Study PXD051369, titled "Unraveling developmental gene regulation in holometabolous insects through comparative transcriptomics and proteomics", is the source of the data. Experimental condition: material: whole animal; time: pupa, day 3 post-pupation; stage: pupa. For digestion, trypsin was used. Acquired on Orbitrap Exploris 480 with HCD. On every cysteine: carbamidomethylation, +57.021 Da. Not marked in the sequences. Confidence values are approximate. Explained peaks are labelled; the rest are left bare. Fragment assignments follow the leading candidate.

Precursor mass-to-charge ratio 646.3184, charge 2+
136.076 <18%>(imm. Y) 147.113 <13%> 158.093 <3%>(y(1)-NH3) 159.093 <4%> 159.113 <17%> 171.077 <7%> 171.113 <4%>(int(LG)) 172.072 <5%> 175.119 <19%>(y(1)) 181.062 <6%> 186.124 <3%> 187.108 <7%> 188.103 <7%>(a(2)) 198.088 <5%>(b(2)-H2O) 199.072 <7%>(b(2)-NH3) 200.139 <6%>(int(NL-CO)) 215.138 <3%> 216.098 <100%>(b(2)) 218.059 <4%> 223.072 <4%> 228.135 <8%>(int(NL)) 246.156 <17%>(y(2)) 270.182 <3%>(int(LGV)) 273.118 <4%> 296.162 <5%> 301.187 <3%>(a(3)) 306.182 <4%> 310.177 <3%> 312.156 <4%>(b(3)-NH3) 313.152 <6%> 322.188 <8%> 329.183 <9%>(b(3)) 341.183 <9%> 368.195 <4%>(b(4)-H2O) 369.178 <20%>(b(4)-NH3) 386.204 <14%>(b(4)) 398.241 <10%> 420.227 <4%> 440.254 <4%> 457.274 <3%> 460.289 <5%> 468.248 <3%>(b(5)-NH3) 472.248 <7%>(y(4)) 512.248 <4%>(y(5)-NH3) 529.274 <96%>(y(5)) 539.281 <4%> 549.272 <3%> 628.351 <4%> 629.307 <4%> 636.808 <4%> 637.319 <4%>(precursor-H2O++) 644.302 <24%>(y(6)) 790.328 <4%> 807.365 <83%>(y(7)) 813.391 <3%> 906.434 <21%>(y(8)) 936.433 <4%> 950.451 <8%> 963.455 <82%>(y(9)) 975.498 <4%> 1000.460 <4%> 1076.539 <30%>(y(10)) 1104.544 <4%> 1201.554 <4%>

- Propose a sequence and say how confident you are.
  TNLGVYDGPEAR
P(correct): 99%

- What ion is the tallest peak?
  m/z 216.098 is labelled b(2), which refers to the first 2 residues (TN), charge 1+.

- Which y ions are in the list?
  y1, y2, y4, y5, y6, y7, y8, y9 and y10.

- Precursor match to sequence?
  The theoretical m/z is 646.3175, which gives an error of +1.4 ppm.

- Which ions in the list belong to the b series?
  b2, b3 and b4.